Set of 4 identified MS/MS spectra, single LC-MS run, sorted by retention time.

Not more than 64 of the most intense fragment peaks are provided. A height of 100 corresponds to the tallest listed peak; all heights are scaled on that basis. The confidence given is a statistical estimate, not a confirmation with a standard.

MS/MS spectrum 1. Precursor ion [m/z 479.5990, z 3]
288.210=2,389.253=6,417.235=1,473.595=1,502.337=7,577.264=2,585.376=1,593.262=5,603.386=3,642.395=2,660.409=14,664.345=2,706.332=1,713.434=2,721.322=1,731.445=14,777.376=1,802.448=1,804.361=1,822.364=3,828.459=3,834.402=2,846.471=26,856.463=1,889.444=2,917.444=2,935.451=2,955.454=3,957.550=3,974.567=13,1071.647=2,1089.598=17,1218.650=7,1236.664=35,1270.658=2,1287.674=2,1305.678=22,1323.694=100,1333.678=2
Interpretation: ISFDKDAGTLTIR
Estimated confidence: 0.99
Not ruled out: none found
Peak annotations:
389.253 y3
502.337 y4
603.386 y5
660.409 y6
731.445 y7
846.471 y8
974.567 y9
1089.598 y10
1236.664 y11
1323.694 y12
777.376 b7
834.402 b8
935.451 b9
585.376 y5-H2O
642.395 y6-H2O
713.434 y7-H2O
828.459 y8-H2O
1218.650 y11-H2O
1305.678 y12-H2O
917.444 b9-H2O
473.595 prec-H2O^3+

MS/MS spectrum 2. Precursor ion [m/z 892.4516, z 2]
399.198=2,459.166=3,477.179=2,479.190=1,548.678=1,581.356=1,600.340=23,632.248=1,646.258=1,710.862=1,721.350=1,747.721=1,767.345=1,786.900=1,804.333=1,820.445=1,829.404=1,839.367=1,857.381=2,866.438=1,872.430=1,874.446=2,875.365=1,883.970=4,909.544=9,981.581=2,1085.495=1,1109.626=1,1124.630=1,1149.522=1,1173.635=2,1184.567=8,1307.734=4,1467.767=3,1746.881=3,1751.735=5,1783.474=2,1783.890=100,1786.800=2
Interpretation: AGTSC[Carbamidomethyl]PTEAPIVPLNEK
Estimated confidence: 0.90
Not ruled out: none found
Peak annotations:
600.340 y5
909.544 y8
1109.626 y10
1307.734 y12
1467.767 y13
477.179 b5
804.333 b8
875.365 b9
1085.495 b11
1184.567 b12
459.166 b5-H2O

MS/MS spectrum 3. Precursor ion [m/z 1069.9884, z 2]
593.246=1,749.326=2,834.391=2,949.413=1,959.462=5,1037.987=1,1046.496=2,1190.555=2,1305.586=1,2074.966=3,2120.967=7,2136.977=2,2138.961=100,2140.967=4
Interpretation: ANM[Oxidation]LM[Oxidation]QLDGSSPIC[Carbamidomethyl]EDIGR
Estimated confidence: 0.90
Not ruled out: none found
Peak annotations:
749.326 y6
959.462 y8
1046.496 y9
1190.555 y11
1305.586 y12
593.246 b5
834.391 b7
949.413 b8
1037.987 prec-CH4SO^2+
2138.961 prec

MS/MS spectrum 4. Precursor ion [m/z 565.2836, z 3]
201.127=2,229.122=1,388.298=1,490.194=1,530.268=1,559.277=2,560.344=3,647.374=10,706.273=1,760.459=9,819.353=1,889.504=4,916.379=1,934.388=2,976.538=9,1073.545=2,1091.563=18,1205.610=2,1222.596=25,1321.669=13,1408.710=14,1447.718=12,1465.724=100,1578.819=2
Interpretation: DLGSVMDSELSGDLKK
Estimated confidence: 0.99
Not ruled out: none found
Peak annotations:
388.298 y3
560.344 y5
647.374 y6
760.459 y7
889.504 y8
976.538 y9
1091.563 y10
1222.596 y11
1321.669 y12
1408.710 y13
1465.724 y14
1578.819 y15
229.122 b2
934.388 b9
1073.545 y10-H2O
1447.718 y14-H2O
916.379 b9-H2O
201.127 a2
559.277 prec-H2O^3+

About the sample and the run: The sample derives from Phytophthora nicotianae. Sample details: material: zoospore flagella membrane fraction; time: zoospore stage; medium: V8 liquid medium, then 2% water agar for 7 days, zoospores released in water; extract: membrane-enriched (Mem-PER), SDS-PAGE gel band in-gel tryptic digest. For digestion, trypsin was used. These spectra were measured on timsTOF Pro.